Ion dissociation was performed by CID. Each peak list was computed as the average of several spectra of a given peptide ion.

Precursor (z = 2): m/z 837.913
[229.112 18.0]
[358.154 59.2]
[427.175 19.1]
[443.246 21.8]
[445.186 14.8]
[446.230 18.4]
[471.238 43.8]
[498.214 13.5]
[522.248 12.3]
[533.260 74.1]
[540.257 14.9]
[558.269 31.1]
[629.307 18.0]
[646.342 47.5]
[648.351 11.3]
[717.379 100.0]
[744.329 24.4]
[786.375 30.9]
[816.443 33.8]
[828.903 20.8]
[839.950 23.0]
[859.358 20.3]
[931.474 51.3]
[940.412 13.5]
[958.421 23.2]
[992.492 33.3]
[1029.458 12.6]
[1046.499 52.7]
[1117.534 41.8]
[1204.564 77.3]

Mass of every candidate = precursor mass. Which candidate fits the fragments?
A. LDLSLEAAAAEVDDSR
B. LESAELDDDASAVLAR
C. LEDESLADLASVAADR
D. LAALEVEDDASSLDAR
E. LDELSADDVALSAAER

Option: E; peptide: LDELSADDVALSAAER.

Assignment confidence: almost certain, 99%
Ion assignments:
229.112  b2
358.154  b3
443.246  a4
445.186  internal DELS
446.230  y4
471.238  b4
533.260  y5
540.257  b5-H2O
558.269  b5
629.307  b6
646.342  y6
717.379  y7
744.329  b7
816.443  y8
828.903  prec-H2O++
859.358  b8
931.474  y9
940.412  b9-H2O
958.421  b9
1029.458  b10
1046.499  y10
1117.534  y11
1204.564  y12